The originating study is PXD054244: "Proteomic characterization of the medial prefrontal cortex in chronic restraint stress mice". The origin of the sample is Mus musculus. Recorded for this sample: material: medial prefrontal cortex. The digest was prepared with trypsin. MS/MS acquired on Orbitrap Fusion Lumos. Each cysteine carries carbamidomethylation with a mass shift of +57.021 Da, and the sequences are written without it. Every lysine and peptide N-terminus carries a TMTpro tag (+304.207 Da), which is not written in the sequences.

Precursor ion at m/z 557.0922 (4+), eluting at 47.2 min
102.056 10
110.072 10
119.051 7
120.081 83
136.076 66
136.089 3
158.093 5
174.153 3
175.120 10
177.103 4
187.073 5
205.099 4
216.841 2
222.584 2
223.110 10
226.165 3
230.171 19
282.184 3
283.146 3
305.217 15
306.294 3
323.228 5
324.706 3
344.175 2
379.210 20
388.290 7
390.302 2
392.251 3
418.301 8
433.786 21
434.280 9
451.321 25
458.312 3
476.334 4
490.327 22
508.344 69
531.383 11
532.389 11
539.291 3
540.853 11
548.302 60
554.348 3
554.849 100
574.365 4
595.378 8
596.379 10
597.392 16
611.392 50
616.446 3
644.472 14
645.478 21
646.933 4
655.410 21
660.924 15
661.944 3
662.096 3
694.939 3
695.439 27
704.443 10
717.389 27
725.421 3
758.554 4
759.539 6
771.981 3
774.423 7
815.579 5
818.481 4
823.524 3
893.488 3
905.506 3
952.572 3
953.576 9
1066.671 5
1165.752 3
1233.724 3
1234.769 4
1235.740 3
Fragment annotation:
451.321 → y1 +K
226.165 → y1 2+
508.344 → y2 +G
655.410 → y3 +F
818.481 → y4 +Y
905.506 → y5 +S
433.786 → b2 2+ +EK
490.327 → b3 2+ +L
554.849 → b4 2+ +E
611.392 → b5 2+ +L
660.924 → b6 2+ +V
704.443 → b7 2+ +S
695.439 → b7-H2O 2+
177.103 → FG-CO internal
205.099 → FG internal
102.056 → imm. E
120.081 → imm. F
136.076 → imm. Y
305.217 → cleaved tag
Sequence: EKLELVSYFGK [0.99]
Formula: C86[13C]21H172N16[15N]6O27 | Mass error: +4.8 ppm | Share of listed intensity explained: 56% | Backbone bonds with an ion: 9 of 10 | Protein: 2',3'-cyclic-nucleotide 3'-phosphodiesterase (Cnp, P16330) | Protein's organism: Mus musculus | Residues the ladder does not order: E1-K2